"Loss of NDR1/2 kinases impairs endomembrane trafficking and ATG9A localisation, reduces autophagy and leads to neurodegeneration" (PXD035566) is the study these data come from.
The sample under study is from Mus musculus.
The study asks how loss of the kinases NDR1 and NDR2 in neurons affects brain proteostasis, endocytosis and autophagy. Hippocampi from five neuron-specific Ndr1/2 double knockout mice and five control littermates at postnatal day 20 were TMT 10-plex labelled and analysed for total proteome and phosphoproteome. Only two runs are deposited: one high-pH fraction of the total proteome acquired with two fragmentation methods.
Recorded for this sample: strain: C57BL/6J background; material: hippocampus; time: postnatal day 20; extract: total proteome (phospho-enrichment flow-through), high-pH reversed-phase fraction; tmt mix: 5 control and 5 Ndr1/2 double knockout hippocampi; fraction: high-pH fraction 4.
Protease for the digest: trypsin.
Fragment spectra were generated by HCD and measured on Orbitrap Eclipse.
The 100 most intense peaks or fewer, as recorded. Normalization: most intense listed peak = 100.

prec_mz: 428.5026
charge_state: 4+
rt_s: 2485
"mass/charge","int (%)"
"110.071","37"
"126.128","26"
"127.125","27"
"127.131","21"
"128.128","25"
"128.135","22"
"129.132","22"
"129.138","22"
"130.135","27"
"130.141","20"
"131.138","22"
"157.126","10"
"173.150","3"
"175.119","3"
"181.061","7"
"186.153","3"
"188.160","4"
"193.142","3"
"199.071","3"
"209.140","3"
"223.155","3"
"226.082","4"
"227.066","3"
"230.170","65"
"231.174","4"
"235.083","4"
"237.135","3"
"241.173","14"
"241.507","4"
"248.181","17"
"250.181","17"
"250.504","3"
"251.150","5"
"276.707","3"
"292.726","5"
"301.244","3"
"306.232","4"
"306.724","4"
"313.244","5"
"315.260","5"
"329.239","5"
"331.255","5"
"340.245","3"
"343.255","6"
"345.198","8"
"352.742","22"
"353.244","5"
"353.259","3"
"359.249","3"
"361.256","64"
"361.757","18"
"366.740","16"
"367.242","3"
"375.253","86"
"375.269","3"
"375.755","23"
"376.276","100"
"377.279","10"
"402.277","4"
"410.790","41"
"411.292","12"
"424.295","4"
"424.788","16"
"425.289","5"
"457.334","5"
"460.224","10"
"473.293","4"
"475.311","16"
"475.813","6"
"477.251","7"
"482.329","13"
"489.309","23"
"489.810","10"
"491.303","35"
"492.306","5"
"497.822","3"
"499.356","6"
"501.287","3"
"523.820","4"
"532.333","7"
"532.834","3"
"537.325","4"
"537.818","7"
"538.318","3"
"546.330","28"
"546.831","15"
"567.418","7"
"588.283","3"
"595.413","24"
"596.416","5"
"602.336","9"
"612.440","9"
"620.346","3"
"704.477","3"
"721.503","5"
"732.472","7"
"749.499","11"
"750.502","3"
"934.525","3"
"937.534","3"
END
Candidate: (tmt)-IRLHVENEDK(tmt), very high, 99%
Modifications: a TMT 6/10/11-plex tag on the N-terminus and a TMT 6/10/11-plex tag on K10
Theoretical neutral mass: 1709.9830 Da
Mass error: -1.0 ppm
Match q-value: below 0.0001
Order taken from the database: none
Labelled peaks:
  376.276 y1 +K(tmt)
  491.303 y2 +D
  620.346 y3 +E
  343.255 b1 +(tmt)-I
  499.356 b2 +R
  250.181 b2^2
  612.440 b3 +L
  306.724 b3^2
  749.499 b4 +H
  375.253 b4^2
  250.504 b4^3
  424.788 b5^2 +V
  489.309 b6^2 +E
  546.330 b7^2 +N
  359.249 y1-NH3
  473.293 y2-H2O
  602.336 y3-H2O
  482.329 b2-NH3
  595.413 b3-NH3
  732.472 b4-NH3
  366.740 b4-NH3^2
  537.325 b7-H2O^2
  537.818 b7-NH3^2
  315.260 a1
  721.503 a4
  209.140 internal HV-CO
  223.155 internal LH-CO
  237.135 internal HV
  251.150 internal LH
  110.071 immonium H
  230.170 whole tag
  126.128 tag reporter
  127.125 tag reporter
  127.131 tag reporter
  128.128 tag reporter
  128.135 tag reporter
  129.132 tag reporter
  129.138 tag reporter
  130.135 tag reporter
  130.141 tag reporter
  131.138 tag reporter
  231.174 whole tag iso1
  367.242 b4-NH3^2 iso1
  375.755 b4^2 iso1
  377.279 y1 iso1
  425.289 b5^2 iso1
  489.810 b6^2 iso1
  492.306 y2 iso1
  538.318 b7-NH3^2 iso1
  546.831 b7^2 iso1
  596.416 b3-NH3 iso1
  750.502 b4 iso1